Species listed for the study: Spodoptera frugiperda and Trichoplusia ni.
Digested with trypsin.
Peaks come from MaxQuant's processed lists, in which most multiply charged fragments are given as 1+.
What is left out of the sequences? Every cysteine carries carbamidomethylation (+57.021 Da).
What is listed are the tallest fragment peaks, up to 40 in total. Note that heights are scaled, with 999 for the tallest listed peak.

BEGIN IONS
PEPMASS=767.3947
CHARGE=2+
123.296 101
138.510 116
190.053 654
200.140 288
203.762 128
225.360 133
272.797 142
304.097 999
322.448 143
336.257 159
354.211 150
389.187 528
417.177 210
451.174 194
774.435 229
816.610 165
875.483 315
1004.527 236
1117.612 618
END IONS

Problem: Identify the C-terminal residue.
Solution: Lysine (K)

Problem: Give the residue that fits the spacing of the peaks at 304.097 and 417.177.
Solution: The gap amounts to 113.080; the matching residue is leucine or isoleucine (L/I) at residue mass 113.084.

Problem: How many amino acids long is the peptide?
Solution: It has 13 residues.

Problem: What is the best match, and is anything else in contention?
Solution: [+42.0106]-M[+15.9949]NILETLINASEK (0.99)

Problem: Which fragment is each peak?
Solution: 190.053 b1 | 304.097 b2 | 389.187 a3 | 417.177 b3 | 774.435 y7 | 875.483 y8 | 1004.527 y9 | 1117.612 y10